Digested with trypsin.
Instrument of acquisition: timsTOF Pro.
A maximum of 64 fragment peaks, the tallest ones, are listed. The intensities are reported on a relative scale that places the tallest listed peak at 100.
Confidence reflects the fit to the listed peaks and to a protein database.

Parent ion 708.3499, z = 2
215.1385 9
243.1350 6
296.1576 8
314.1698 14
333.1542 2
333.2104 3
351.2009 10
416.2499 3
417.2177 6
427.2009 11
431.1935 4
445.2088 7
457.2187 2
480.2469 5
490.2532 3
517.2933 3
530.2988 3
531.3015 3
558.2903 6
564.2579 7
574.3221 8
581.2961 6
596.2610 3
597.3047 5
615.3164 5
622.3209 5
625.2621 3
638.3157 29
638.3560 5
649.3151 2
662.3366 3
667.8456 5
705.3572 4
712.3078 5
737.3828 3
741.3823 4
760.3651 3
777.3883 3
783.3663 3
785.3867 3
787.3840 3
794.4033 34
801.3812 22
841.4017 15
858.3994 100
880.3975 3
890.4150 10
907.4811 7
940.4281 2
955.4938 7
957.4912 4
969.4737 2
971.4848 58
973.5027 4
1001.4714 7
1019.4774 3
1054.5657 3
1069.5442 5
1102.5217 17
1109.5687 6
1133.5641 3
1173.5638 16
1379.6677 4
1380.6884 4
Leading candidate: ELAMLGYGTM(ox)VSK
Conf.: 50%
Competing matches: EIAMLGYGTM(ox)VSK [50%]
Observed mass: 1414.685 Da
Ion assignments (best match):
215.1385  a2
243.1350  b2
296.1576  b3-H2O
314.1698  b3
333.2104  y3
416.2499  y4-CH4SO
417.2177  a4
427.2009  b4-H2O
445.2088  b4
480.2469  y4
517.2933  y5-CH4SO
530.2988  a5
558.2903  b5
581.2961  y5
597.3047  b6-H2O
615.3164  b6
638.3157  y6
737.3828  y7-CH4SO
760.3651  b7-H2O
783.3663  y7-H2O
794.4033  y8-CH4SO
801.3812  y7
858.3994  y8
907.4811  y9-CH4SO
971.4848  y9
1019.4774  b10-CH4SO
1102.5217  y10
1109.5687  y11-CH4SO
1173.5638  y11